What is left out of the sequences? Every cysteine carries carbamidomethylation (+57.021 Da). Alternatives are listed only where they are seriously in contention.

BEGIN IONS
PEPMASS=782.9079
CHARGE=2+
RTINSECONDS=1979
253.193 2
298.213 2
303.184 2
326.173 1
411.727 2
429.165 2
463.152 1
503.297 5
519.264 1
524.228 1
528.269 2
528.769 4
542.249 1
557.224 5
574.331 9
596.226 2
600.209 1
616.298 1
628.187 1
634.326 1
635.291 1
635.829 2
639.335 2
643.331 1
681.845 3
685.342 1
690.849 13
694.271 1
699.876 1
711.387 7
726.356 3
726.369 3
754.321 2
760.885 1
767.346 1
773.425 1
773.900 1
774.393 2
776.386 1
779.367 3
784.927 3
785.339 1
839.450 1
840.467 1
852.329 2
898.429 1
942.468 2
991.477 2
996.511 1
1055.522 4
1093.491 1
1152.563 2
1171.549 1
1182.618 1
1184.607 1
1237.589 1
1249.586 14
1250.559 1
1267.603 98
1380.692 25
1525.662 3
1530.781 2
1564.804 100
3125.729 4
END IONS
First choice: IALPDSEQHASLQR (confident, 99%)
Monoisotopic mass: 1563.8005 Da | Precursor error: +0.5 ppm | Bonds covered: 7 of 13
Peak annotations:
| m/z | ion |
|---|---|
| 298.213 | b3 |
| 326.173 | int. LPD |
| 429.165 | int. PDSE |
| 503.297 | y4 |
| 519.264 | y9-H2O^2 |
| 528.269 | y9^2 |
| 557.224 | int. PDSEQ |
| 574.331 | y5 |
| 681.845 | y12-H2O^2 |
| 690.849 | y12^2 |
| 711.387 | y6 |
| 726.369 | b7 |
| 773.900 | p-H2O^2 |
| 774.393 | p-NH3^2 |
| 839.450 | y7 |
| 991.477 | b9 |
| 1055.522 | y9 |
| 1249.586 | y11-H2O |
| 1267.603 | y11 |
| 1380.692 | y12 |
| 1564.804 | p |

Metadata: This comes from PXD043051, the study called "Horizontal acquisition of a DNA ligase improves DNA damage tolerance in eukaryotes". Sample origin: Adineta vaga. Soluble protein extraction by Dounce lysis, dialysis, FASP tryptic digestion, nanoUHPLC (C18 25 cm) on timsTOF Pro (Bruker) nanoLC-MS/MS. Conditions of this sample: material: whole animal soluble protein extract. Digestion protease: trypsin. MS used: timsTOF Pro.